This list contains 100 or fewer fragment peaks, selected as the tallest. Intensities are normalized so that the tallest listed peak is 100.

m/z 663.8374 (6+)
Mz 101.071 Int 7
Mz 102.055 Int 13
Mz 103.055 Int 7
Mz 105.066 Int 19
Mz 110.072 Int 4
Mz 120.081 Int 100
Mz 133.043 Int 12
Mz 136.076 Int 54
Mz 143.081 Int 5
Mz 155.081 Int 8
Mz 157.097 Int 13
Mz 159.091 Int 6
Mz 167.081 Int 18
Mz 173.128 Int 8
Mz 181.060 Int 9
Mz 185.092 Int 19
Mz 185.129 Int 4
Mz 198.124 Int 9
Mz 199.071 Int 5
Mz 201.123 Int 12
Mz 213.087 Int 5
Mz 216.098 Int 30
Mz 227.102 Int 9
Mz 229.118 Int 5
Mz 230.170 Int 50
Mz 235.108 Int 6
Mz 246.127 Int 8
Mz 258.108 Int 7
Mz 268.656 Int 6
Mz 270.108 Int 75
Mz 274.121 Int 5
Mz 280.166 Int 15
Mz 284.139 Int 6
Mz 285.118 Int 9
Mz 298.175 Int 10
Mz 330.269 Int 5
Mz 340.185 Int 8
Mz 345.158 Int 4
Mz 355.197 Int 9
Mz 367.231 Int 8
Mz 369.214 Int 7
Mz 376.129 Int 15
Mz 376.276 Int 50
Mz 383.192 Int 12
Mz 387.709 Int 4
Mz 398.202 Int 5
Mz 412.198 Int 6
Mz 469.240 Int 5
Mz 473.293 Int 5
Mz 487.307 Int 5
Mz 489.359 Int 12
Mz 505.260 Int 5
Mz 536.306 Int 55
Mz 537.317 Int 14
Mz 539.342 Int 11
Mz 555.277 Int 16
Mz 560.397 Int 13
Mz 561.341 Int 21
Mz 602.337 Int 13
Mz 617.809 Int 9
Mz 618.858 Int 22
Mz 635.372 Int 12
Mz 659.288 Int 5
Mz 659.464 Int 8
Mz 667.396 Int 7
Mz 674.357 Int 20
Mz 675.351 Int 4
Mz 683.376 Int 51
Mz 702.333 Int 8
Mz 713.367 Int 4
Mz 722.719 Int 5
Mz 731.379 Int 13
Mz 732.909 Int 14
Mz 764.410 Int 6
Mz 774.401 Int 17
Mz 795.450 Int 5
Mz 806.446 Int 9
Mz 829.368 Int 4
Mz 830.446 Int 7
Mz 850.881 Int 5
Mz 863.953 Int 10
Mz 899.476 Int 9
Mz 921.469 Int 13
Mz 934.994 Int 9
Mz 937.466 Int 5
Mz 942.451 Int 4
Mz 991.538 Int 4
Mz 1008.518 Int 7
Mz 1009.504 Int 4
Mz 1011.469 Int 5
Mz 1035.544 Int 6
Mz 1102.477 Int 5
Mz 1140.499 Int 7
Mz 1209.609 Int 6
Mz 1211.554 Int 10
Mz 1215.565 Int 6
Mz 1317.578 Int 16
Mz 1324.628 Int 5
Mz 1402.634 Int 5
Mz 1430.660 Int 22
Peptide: SQC(cam)LAEVERDELPGDLPSLAADFVEDK(tmt)EVC(cam)K(tmt) [near certain]
Mods: carbamidomethylation on C3, a TMT 6/10/11-plex tag on K27, carbamidomethylation on C30 and a TMT 6/10/11-plex tag on K31 | Molecular formula: C165[13C]8H279N41[15N]2O59S2 | Explained intensity: 58% | Source protein: Albumin (ALB, P49822) | Residues: 311-341 | Organism: Canis lupus | Observed mass: 3976.981 Da
Marked peaks:
376.276 → y1
536.306 → y2
268.656 → y2^2
635.372 → y3
764.410 → y4
561.341 → y5^2
618.858 → y6^2
683.376 → y7^2
732.909 → y8^2
806.446 → y9^2
863.953 → y10^2
899.476 → y11^2
934.994 → y12^2
991.538 → y13^2
722.719 → y15^3
216.098 → b2
376.129 → b3
1317.578 → b11
659.288 → b11^2
1430.660 → b12
199.071 → b2-NH3
258.108 → int(AAD)
270.108 → int(PGD)
280.166 → int(LPS-H2O)
298.175 → int(LPS)
340.185 → int(ELP)
345.158 → int(C(cam)LA)
369.214 → int(PSLA)
383.192 → int(LPGD)
555.277 → int(PSLAAD)
602.337 → int(EDK(tmt))
731.379 → int(EDK(tmt)E)
101.071 → immonium Q
102.055 → immonium E
120.081 → immonium F
133.043 → immonium C(cam)
230.170 → tag ion

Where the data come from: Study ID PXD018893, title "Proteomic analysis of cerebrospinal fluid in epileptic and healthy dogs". Species of origin: Canis lupus familiaris. The sample: material: cerebrospinal fluid. Protein cleavage by trypsin. Acquisition instrument: Q Exactive Plus.